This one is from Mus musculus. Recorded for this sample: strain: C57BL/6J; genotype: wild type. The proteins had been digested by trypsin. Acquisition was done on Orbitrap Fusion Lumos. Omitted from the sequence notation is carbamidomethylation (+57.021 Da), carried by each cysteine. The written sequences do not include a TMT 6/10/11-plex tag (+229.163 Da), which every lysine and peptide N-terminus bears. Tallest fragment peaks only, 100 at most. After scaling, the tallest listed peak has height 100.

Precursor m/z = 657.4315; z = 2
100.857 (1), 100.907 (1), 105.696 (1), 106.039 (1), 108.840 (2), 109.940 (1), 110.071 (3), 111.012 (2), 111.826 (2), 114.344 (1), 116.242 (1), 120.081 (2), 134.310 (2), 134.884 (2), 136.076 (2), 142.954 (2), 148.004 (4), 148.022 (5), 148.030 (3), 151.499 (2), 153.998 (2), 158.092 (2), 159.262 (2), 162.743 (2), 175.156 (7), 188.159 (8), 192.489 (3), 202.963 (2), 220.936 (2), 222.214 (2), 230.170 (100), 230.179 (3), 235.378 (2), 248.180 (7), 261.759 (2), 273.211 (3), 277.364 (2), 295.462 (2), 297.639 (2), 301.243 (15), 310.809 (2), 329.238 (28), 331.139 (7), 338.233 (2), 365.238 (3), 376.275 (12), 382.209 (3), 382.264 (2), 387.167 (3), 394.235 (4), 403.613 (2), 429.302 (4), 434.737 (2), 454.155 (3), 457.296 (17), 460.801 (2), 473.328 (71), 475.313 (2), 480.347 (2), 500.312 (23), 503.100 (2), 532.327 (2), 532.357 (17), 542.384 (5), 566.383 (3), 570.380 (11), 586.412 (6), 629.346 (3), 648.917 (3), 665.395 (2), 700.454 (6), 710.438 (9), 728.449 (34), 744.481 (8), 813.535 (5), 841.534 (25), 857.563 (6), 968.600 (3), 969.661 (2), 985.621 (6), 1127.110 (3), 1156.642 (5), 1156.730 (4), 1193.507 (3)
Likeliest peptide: VQLSAIPK
Match confidence: 0.99
Elemental formula: C55[13C]8H110N12[15N]2O15; Error: +0.0 ppm; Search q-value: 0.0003; Neutral mass: 1312.848 Da
What each peak is: 230.170: tag ion; 301.243: a1; 329.238: b1; 376.275: y1; 429.302: a2; 457.296: b2; 473.328: y2; 542.384: a3; 570.380: b3; 586.412: y3; 648.917: precursor-NH3^2+; 700.454: a5; 710.438: b5-H2O; 728.449: b5; 744.481: y5; 813.535: a6; 841.534: b6; 857.563: y6; 968.600: y7-NH3; 985.621: y7